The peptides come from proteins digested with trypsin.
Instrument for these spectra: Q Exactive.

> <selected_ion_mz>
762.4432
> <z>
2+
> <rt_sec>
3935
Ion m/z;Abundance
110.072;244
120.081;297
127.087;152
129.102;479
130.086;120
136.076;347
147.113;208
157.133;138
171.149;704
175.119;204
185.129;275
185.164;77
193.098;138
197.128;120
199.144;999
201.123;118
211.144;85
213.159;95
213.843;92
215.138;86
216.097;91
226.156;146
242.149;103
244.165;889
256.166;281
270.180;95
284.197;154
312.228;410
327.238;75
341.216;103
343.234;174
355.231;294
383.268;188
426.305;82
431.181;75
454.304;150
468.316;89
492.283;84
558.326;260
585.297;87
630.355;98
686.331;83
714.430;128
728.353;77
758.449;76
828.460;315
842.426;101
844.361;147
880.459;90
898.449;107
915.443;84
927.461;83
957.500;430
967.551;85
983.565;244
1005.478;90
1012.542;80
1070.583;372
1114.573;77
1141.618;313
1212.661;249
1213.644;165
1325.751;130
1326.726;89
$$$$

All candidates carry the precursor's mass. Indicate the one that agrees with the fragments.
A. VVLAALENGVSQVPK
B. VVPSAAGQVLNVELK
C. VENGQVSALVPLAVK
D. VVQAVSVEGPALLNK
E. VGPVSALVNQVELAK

A. Tally of matched b and y ions: 14 for A, 3 for B, 2 for C, 3 for D and 1 for E.

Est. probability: 99%
Explained peaks: 147.113 is y1, 244.165 is y2, 343.234 is y3, 558.326 is y5, 828.460 is y8, 957.500 is y9, 1070.583 is y10, 1141.618 is y11, 1212.661 is y12, 1325.751 is y13, 199.144 is b2, 312.228 is b3, 383.268 is b4, 454.304 is b5, 129.102 is y1-H2O, 130.086 is y1-NH3, 226.156 is y2-H2O, 171.149 is a2, 426.305 is a5, 157.133 is LA-CO internal, 185.129 is LA internal, 185.164 is VL-CO internal, 197.128 is VP internal, 213.159 is VL internal, 216.097 is SQ internal, 256.166 is LAA internal, 284.197 is VLA internal